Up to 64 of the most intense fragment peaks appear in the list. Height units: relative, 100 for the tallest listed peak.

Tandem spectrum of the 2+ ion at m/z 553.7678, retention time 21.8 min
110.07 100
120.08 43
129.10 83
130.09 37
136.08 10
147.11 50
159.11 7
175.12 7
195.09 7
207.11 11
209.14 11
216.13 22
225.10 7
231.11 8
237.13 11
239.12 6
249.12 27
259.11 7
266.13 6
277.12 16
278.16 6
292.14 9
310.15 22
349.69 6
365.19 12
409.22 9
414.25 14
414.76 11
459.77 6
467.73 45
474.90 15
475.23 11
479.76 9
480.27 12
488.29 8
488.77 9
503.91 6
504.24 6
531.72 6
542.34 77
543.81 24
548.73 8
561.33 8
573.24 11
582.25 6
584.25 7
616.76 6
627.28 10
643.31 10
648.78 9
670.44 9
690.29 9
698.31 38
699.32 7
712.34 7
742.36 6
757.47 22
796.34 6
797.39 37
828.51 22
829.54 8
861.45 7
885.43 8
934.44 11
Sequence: ATHVAFDSMK [secure, 99%]
Molecular formula: C48H75N13O15S; Theoretical neutral mass: 1105.5226 Da; Bond coverage: 7 of 9; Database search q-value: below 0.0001; Protein: 1-acyl-sn-glycerol-3-phosphate acyltransferase epsilon (Agpat5, Q9D1E8); Organism: Mus musculus; Precursor neutral mass: 1105.521 Da
Fragment matches: y(1) (147.11), y(2) (278.16), y(3) (365.19), y(5) (627.28), y(6) (698.31), y(7) (797.39), y(8) (934.44), y(8)++ (467.73), b(3) (310.15), b(4) (409.22), b(7) (742.36), y(1)-H2O (129.10), y(1)-NH3 (130.09), b(3)-H2O (292.14), internal HV-CO (209.14), internal HV (237.13), internal TH (239.12), immonium H (110.07), immonium F (120.08)

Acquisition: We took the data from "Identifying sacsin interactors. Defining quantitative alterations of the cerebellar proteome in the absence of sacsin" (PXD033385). Organisms in this study: Homo sapiens and Mus musculus. Recorded for this sample: strain: C57BL/6; material: cerebellum; genotype: Sacs knockout; extract: whole tissue lysate (8 M urea); method: Orbitrap Exploris 480. Digested with trypsin. Dissociation method: HCD.